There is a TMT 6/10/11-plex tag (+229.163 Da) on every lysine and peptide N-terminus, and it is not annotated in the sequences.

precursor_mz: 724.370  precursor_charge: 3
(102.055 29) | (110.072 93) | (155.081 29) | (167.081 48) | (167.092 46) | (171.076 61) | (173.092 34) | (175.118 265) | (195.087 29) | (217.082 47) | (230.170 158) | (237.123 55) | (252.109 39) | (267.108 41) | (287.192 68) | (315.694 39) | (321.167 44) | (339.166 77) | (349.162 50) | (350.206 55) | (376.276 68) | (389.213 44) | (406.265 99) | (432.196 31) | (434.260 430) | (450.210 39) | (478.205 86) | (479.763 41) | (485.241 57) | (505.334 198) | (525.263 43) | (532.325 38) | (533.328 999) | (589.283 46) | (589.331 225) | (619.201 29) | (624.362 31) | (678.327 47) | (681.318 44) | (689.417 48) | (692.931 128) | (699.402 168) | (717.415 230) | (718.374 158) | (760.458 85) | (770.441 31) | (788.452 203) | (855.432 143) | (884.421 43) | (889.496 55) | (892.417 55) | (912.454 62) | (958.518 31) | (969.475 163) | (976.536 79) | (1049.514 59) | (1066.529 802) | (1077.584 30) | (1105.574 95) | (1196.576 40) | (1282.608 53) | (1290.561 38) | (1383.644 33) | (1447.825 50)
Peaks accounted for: 175.12 is y1 +R, 389.21 is y3 +VD, 589.33 is y5 +SL, 718.37 is y6 +E, 855.43 is y7 +H, 912.45 is y8 +G, 969.48 is y9 +G, 485.24 is y9(2+), 1066.53 is y10 +P, 1282.61 is y12 +SE, 1383.64 is y13 +T, 287.19 is b1 +G, 434.26 is b2 +F, 533.33 is b3 +V, 717.42 is b5 +PS, 788.45 is b6 +A, 889.50 is b7 +T, 976.54 is b8 +S, 1105.57 is b9 +E, 589.28 is y11-18(2+), 699.40 is b5-18, 770.44 is b6-18, 958.52 is b8-18, 406.27 is a2, 505.33 is a3, 689.42 is a5, 760.46 is a6, 1077.58 is a9, 155.08 is internal-PG, 167.09 is internal-GH-28, 173.09 is internal-AT, 195.09 is internal-GH, 217.08 is internal-SE, 252.11 is internal-GGH, 267.11 is internal-HE, 349.16 is internal-PGGH, 478.21 is internal-PGGHE, 102.06 is Imm-E, 110.07 is Imm-H, 230.17 is whole tag
Proposed peptide: GFVPSATSEPGGHESLVDR
Probability correct: 0.99
Calculated monoisotopic mass: 2170.0858 Da | Share of listed intensity explained: 82% | Bonds covered: 15 of 18 | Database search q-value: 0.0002

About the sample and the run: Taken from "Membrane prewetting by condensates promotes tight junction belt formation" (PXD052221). Taxon: Canis lupus familiaris. Time-resolved APEX2 proximity proteomics of ZO-1 in MDCK-II cells after a calcium switch, to follow how tight junction composition changes during belt assembly. Samples are compared with the calcium-depleted state (time zero) using TMT10plex labelling. The enzyme used for digestion was trypsin. The mass spectrometer was Orbitrap Fusion Lumos.